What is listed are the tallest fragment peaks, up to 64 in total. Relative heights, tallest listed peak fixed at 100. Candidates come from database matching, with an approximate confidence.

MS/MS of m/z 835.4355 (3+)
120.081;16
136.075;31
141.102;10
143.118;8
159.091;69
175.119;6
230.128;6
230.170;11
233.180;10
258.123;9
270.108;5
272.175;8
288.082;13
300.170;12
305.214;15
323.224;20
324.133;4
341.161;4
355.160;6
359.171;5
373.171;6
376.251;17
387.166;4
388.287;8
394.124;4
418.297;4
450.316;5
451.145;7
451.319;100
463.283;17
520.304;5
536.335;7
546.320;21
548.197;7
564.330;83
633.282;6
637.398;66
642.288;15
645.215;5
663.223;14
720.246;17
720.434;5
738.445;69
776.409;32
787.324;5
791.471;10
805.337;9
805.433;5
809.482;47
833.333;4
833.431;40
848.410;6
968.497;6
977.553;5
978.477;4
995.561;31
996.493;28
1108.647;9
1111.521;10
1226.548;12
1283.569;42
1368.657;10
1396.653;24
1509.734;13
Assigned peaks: 451.32 = y1 | 637.40 = y2 | 738.45 = y3 | 809.48 = y4 | 995.56 = y5 | 1108.65 = y6 | 376.25 = b1 | 463.28 = b2 | 564.33 = b3 | 776.41 = b5 | 833.43 = b6 | 996.49 = b7 | 1111.52 = b8 | 1226.55 = b9 | 1283.57 = b10 | 1396.65 = b11 | 1509.73 = b12 | 720.43 = y3-H2O | 791.47 = y4-H2O | 977.55 = y5-H2O | 546.32 = b3-H2O | 978.48 = b7-H2O | 536.34 = a3 | 805.43 = a6 | 968.50 = a7 | 1368.66 = a11 | 230.13 = int(WA-CO) | 258.12 = int(WA) | 270.11 = int(PN[+0.9840]G) | 272.18 = int(IW-CO) | 288.08 = int(DN[+0.9840]G) | 300.17 = int(IW) | 341.16 = int(WAT-H2O) | 359.17 = int(WAT) | 394.12 = int(YDN[+0.9840]) | 451.15 = int(N[+0.9840]GYD) | 548.20 = int(PN[+0.9840]GYD) | 663.22 = int(PN[+0.9840]GYDN[+0.9840]) | 136.08 = Y immonium | 159.09 = W immonium | 305.21 = whole tag
Likeliest peptide: [+304.2071]-ASTPN[+0.9840]GYDN[+0.9840]GIIWATWK[+304.2071], probability 98%
Precursor mass error: -1.3 ppm
Cleavages seen: 15 of 16
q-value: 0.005
From protein: Fibrinogen gamma chain (FGG, P02679)
Protein's organism: Homo sapiens
Neutral mass: 2503.285 Da

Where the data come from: Organism of origin: Homo sapiens. Peptides were generated by digestion with trypsin. Spectra were recorded on Orbitrap Exploris 480 using HCD fragmentation.